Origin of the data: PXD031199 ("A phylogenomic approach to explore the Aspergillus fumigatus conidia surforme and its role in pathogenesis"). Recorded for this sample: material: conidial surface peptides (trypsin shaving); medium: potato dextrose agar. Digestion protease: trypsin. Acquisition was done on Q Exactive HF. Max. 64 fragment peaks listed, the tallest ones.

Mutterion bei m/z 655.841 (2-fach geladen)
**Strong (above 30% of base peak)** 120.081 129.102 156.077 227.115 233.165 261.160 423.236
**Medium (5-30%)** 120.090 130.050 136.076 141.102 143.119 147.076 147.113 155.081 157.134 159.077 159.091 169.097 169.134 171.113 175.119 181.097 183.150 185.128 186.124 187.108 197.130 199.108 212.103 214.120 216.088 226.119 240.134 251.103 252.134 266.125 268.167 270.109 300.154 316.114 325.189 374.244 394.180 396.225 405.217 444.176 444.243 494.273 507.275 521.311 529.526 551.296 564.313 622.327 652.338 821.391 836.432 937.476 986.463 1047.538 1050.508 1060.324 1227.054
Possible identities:
1) FILADEAGAPVAH	99%
PTMs: none | Monoisotopic mass: 1309.6667 Da | Observed mass: 1309.667 Da | Cleavage: one end was not made by the enzyme
Fragment assignments: 233.17 a2 | 120.08 imm. F | 423.24 y4 | 156.08 y1 | 261.16 b2 | 227.12 y2 | 268.17 internal-APV | 171.11 internal-VA | 197.13 internal-PV | 551.30 y6 | 169.13 internal-PV-CO | 226.12 internal-GAP | 622.33 y7 | 157.13 internal-LA-CO | 300.15 internal-LAD | 316.11 internal-ADE | 143.12 internal-VA-CO | 494.27 y5 | 169.10 internal-AP | 185.13 internal-LA | 141.10 internal-AP-CO | 325.19 internal-GAPV | 374.24 b3